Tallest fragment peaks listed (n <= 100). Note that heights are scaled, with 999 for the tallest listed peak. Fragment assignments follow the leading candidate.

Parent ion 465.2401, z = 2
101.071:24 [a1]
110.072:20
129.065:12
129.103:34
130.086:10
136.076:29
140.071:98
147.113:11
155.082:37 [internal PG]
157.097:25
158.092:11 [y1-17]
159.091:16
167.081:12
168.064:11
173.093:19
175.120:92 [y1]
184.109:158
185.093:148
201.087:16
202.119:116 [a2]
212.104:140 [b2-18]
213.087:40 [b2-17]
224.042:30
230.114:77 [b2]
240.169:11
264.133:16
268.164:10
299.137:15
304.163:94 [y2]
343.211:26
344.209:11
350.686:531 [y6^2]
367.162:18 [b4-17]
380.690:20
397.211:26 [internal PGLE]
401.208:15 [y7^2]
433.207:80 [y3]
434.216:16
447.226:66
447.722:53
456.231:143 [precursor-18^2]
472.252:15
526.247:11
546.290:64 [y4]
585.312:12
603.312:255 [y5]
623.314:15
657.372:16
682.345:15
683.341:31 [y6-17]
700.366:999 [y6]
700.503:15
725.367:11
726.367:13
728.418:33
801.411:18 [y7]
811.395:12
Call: QTPGLEER (high)
PTMs: none | Error: +4.6 ppm | Explained intensity: 73% | Backbone bonds with an ion: 7 of 7 | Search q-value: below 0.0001 | Source protein: Pyruvate ferredoxin oxidoreductase, beta subunit, putative (DVU_1946, Q72AP6) | Protein positions: 256-263 | Organism: Nitratidesulfovibrio vulgaris

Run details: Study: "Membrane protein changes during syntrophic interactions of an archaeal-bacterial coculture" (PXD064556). Organisms in this study: Nitratidesulfovibrio vulgaris str. Hildenborough and Methanococcus maripaludis S2. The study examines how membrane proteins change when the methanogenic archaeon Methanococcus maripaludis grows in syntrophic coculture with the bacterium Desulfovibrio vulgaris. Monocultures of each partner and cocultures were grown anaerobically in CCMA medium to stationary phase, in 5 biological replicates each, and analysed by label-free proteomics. Sample conditions: material: whole cells; medium: CCMA medium, anaerobic, 37 °C; time: stationary phase. The digest was prepared with trypsin. MS/MS on Orbitrap Exploris 480, fragmentation by HCD.